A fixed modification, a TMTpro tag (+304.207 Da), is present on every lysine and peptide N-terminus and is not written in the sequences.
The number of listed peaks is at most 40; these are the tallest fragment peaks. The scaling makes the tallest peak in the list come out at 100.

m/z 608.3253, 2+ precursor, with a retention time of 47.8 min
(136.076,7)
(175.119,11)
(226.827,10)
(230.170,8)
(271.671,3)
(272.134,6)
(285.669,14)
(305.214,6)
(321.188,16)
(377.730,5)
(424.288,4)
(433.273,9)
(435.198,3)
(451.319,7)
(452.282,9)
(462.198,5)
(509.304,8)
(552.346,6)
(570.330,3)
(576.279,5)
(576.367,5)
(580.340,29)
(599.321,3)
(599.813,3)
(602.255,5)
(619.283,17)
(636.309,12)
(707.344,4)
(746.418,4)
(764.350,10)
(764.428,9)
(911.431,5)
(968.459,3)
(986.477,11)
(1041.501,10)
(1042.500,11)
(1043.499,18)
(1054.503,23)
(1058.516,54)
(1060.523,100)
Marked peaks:
mz,ion
175.12,y1 +R
636.31,y5
707.34,y6 +A
452.28,b1 +F
509.30,b2 +G
580.34,b3 +A
764.43,b5 +PS
272.13,y2-NH3
435.20,y3-NH3
619.28,y5-NH3
746.42,b5-H2O
424.29,a1
552.35,a3
599.32,precursor-H2O(2+)
599.81,precursor-NH3(2+)
462.20,internal-PSYN
136.08,immonium Y
305.21,whole tag
Possible peptides:
1) FGAPSYNR [0.99]
Modified residues: only the fixed ones | Monoisotopic mass: 1214.6369 Da | Matched intensity: 30% | Bond coverage: 5 of 7 | Residues whose order the peaks leave open: P4-S5, Y6-N7

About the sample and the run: Peptides were generated by digestion with trypsin. The peptides were measured on Orbitrap Fusion Lumos.